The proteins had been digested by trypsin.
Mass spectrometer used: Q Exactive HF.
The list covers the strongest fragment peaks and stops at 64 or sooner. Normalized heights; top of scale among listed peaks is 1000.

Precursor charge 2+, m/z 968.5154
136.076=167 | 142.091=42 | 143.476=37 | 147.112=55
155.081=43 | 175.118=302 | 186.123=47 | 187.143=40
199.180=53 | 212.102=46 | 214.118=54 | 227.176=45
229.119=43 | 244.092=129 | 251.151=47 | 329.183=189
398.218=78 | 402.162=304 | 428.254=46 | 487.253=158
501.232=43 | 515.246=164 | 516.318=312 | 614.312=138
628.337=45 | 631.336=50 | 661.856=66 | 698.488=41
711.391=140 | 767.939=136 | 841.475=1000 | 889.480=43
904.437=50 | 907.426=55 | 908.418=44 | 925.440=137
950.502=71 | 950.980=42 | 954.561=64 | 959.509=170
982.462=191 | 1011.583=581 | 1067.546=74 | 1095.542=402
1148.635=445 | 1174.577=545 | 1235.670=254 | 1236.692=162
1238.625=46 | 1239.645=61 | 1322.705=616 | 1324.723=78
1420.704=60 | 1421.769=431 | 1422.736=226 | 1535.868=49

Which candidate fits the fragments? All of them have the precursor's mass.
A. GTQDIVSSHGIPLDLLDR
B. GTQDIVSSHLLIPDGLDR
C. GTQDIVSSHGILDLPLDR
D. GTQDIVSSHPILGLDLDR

A. The counts of b and y ions that match are 21 for A, 14 for B, 18 for C and 15 for D.

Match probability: 0.99
Ion assignments: y1 +R at 175.118, y4 +LLD at 516.318, y5 +D at 631.336, y7 +PL at 841.475, y8 +I at 954.561, y9 +G at 1011.583, y10 +H at 1148.635, y11 +S at 1235.670, y12 +S at 1322.705, y12++ at 661.856, y13 +V at 1421.769, y13++ at 711.391, y14++ +I at 767.939, y16++ +QD at 889.480, b4 at 402.162, b5 +I at 515.246, b6 +V at 614.312, b9 +SSH at 925.440, b10 +G at 982.462, b11 +I at 1095.542, b14 +PLD at 1420.704, b9-H2O at 907.426, b9-NH3 at 908.418, b12-H2O at 1174.577, a5 at 487.253, a11 at 1067.546, prec-H2O++ at 959.509, internal LL-CO at 199.180, internal LL at 227.176, internal DI at 229.119, internal QD at 244.092